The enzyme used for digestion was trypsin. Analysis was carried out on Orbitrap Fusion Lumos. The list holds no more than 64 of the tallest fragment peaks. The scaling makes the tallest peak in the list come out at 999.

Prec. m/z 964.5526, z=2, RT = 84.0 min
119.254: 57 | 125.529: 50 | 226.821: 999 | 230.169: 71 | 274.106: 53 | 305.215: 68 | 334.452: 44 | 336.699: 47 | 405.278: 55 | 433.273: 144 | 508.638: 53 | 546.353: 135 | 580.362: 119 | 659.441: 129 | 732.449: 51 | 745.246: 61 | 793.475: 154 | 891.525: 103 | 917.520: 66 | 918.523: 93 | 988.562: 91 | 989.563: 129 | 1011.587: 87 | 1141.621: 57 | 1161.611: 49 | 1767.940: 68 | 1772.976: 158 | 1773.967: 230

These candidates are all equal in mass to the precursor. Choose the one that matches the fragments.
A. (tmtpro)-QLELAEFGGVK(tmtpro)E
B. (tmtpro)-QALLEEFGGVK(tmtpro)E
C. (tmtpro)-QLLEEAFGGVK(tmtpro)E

Option C: (tmtpro)-QLLEEAFGGVK(tmtpro)E. Matched b and y ions stand at 5 for A, 4 for B and 8 for C.

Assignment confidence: 99%
Ion assignments:
305.215 tag ion
405.278 a1
433.273 b1
546.353 b2
580.362 y2
659.441 b3
793.475 y5
917.520 b5
988.562 b6
1011.587 y7